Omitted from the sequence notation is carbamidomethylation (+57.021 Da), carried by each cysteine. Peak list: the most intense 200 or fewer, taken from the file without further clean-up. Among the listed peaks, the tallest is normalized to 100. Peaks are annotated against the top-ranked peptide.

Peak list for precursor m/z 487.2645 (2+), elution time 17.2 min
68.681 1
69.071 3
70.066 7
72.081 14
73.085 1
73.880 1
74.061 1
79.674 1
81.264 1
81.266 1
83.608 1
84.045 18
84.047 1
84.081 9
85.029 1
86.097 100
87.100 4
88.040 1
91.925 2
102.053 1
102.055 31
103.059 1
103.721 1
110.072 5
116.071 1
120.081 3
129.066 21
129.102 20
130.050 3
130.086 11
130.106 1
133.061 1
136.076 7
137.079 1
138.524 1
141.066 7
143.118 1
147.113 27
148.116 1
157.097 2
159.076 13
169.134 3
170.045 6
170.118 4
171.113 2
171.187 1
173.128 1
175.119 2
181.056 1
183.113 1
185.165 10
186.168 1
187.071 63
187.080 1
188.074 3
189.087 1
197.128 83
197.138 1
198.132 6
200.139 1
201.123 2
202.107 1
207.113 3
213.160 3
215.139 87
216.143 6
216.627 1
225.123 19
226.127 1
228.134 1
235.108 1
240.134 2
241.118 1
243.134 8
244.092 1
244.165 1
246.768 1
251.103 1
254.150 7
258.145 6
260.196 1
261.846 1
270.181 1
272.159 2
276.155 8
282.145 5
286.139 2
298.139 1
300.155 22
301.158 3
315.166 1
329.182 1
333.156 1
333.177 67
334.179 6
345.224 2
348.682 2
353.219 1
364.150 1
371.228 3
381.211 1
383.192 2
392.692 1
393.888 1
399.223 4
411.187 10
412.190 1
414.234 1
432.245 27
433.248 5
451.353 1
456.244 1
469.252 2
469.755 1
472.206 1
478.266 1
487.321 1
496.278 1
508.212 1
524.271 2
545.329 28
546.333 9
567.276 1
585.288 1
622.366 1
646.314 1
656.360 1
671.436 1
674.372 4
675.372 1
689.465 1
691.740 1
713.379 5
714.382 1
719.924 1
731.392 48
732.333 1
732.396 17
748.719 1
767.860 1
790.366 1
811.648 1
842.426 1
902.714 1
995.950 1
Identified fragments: 147.113 -> y1 +K | 276.155 -> y2 +E | 333.177 -> y3 +G | 432.245 -> y4 +V | 216.627 -> y4++ | 545.329 -> y5 +L | 674.372 -> y6 +E | 731.392 -> y7 +G | 243.134 -> b2 +EI | 300.155 -> b3 +G | 129.102 -> y1-H2O | 130.086 -> y1-NH3 | 258.145 -> y2-H2O | 315.166 -> y3-H2O | 414.234 -> y4-H2O | 656.360 -> y6-H2O | 713.379 -> y7-H2O | 225.123 -> b2-H2O | 282.145 -> b3-H2O | 411.187 -> b4-H2O | 524.271 -> b5-H2O | 102.055 -> a1 | 215.139 -> a2 | 272.159 -> a3 | 143.118 -> IG-CO internal | 157.097 -> VG internal | 159.076 -> GE-CO internal | 171.113 -> IG internal | 185.165 -> LV-CO internal | 187.071 -> GE internal | 213.160 -> LV internal | 270.181 -> LVG internal | 286.139 -> VGE internal | 399.223 -> GELV internal | 72.081 -> immonium V | 84.045 -> immonium E-H2O | 84.081 -> immonium K-NH3 | 86.097 -> immonium L/I | 73.085 -> immonium V isotope | 87.100 -> immonium L/I isotope | 103.059 -> a1 isotope | 130.106 -> y1-H2O isotope | 148.116 -> y1 isotope | 186.168 -> LV-CO internal isotope | 188.074 -> GE internal isotope | 216.143 -> a2 isotope | 226.127 -> b2-H2O isotope | 301.158 -> b3 isotope | 334.179 -> y3 isotope | 412.190 -> b4-H2O isotope | 433.248 -> y4 isotope | 546.333 -> y5 isotope | 675.372 -> y6 isotope | 714.382 -> y7-H2O isotope | 732.396 -> y7 isotope
Candidate peptides:
  EIGELVGEK	99%
Theoretical neutral mass: 972.5128 Da
Error: +1.7 ppm
Bonds covered: 7 of 8
Protein match: Transcriptional repressor, LexA family (Cthe_2208, A3DHI1)
Observed mass: 972.514 Da

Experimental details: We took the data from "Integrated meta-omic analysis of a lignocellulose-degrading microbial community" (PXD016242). Digestion was done with trypsin. Acquisition details: instrument Q Exactive, fragmentation HCD.